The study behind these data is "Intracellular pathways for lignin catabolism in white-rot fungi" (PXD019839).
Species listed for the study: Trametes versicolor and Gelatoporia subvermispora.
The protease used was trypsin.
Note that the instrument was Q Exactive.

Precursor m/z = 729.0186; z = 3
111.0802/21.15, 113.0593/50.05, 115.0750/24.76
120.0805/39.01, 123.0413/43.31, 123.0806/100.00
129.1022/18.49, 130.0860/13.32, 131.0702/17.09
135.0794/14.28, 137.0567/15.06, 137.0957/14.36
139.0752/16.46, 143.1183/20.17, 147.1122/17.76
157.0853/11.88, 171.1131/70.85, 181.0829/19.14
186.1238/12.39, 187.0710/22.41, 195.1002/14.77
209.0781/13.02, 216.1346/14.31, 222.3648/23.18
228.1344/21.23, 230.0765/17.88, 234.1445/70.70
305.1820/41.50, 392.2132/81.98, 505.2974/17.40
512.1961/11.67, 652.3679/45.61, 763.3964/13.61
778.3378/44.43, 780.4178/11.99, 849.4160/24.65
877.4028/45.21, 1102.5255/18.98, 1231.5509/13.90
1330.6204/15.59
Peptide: LGEDNINVVEGNEQFISASK, carrying a sodium ion in place of a proton (+21.982 Da) at an undetermined site
Reliability: 90%
Taxon: Bos taurus | Observed mass: 2184.034 Da
Ions assigned:
111.0802/21.15 (?), 113.0593/50.05 (?), 115.0750/24.76 (?)
120.0805/39.01 (imm(F)), 123.0413/43.31 (?), 123.0806/100.00 (?)
129.1022/18.49 (y1-H2O), 130.0860/13.32 (y1-NH3), 131.0702/17.09 (?)
135.0794/14.28 (?), 137.0567/15.06 (?), 137.0957/14.36 (?)
139.0752/16.46 (?), 143.1183/20.17 (a2), 147.1122/17.76 (y1)
157.0853/11.88 (?), 171.1131/70.85 (b2), 181.0829/19.14 (?)
186.1238/12.39 (?), 187.0710/22.41 (GE internal), 195.1002/14.77 (?)
209.0781/13.02 (?), 216.1346/14.31 (y2-H2O), 222.3648/23.18 (?)
228.1344/21.23 (NI internal), 230.0765/17.88 (DN internal), 234.1445/70.70 (y2)
305.1820/41.50 (y3), 392.2132/81.98 (y4), 505.2974/17.40 (y5)
512.1961/11.67 (b5-NH3), 652.3679/45.61 (y6), 763.3964/13.61 (y7-NH3)
778.3378/44.43 (?), 780.4178/11.99 (y7), 849.4160/24.65 (?)
877.4028/45.21 (?), 1102.5255/18.98 (y10), 1231.5509/13.90 (y11)
1330.6204/15.59 (y12)